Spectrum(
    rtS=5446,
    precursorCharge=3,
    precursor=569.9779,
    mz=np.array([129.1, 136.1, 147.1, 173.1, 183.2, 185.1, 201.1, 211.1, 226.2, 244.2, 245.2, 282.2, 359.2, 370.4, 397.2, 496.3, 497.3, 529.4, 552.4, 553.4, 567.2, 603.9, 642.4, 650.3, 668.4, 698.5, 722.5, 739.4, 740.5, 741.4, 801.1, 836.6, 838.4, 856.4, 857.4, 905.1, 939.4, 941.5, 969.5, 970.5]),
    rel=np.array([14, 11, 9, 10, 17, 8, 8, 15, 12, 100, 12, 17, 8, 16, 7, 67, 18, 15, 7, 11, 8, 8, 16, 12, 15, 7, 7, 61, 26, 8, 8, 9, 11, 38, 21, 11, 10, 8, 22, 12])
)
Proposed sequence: APMGPLTMGLPLAVDPK (99%)
Modified residues: none; Elemental formula: C77H130N18O21S2; Monoisotopic mass: 1706.9099 Da; Precursor error: +1.1 ppm; Intensity explained: 63%; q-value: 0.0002; Order not shown by the fragments: A1-L6, M8-G9, A13-V14
Fragment annotation:
  244.2 y2
  739.4 y7
  856.4 b9
  740.5 y7 M+1
  969.5 b10
  857.4 b9 M+1
  282.2 b3-H2O
  370.4 y7^2
  642.4 y6
  529.4 y5
  668.4 b7
  129.1 y1-H2O
  226.2 y2-H2O
  650.3 b7-H2O
  970.5 b10 M+1
  838.4 b9-H2O
  147.1 y1
  567.2 b6
  359.2 y3
  722.5 y7-NH3

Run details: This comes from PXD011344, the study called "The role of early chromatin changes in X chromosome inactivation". The specimen is from Mus musculus. Sample conditions: strain: TX1072 female embryonic stem cell line or derived clone; material: embryonic stem cell nuclear extract; extract: anti-FLAG immunoprecipitation, on-bead digest. Digested with trypsin. Run on Orbitrap Fusion, fragmented with HCD. Expect fragment mass errors of up to 0.5 m/z.